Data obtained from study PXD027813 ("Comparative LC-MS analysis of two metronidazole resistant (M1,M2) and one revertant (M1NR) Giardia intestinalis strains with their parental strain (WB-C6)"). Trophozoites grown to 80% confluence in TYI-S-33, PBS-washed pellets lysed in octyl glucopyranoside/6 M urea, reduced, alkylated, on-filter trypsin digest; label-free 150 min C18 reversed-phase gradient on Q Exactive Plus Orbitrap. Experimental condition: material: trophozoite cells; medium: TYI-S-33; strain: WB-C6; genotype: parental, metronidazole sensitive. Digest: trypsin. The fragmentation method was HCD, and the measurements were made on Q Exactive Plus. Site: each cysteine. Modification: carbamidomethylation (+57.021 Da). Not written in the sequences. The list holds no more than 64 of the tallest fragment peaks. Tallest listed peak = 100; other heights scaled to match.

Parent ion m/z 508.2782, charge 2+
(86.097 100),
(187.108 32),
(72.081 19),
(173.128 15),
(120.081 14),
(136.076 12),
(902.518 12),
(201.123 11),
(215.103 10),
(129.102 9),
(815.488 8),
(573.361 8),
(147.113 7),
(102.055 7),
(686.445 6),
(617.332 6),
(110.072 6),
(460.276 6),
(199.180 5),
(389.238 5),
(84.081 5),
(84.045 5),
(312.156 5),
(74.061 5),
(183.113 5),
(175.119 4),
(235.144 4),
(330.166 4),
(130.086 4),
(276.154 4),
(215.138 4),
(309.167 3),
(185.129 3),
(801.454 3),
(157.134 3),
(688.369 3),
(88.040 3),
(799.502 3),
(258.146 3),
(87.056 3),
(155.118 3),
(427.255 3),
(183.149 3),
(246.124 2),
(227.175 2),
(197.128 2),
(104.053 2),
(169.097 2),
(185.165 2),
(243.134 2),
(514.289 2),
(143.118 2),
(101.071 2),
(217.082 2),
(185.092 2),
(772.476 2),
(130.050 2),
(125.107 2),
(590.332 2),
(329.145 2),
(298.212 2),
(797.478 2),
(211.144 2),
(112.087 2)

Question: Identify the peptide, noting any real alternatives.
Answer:
- DVLAPIMEK [98%]

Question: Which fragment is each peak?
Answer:
imm(L/I): 86.097
a2+: 187.108
imm(V): 72.081
b2+: 215.103
y1-H2O+: 129.102
y1+: 147.113
imm(E): 102.055
y5+: 617.332
imm(K-NH3): 84.081
imm(E-H2O): 84.045
y1-NH3+: 130.086
y2+: 276.154
y5++: 309.167
internal LA: 185.129
y7+: 801.454
internal LA-CO: 157.134
y6+: 688.369
a1+: 88.040
y2-H2O+: 258.146
internal PI-CO: 183.149
imm(M): 104.053
internal AP: 169.097
internal PI: 211.144
Probably co-isolated: LSEILALEK/2 at m/z 508.31, with b2+ 201.123, b3+ 330.166, y3+ 389.238, y4+ 460.276, y5+ 573.361, y6+ 686.445, y7+ 815.488, y8+ 902.518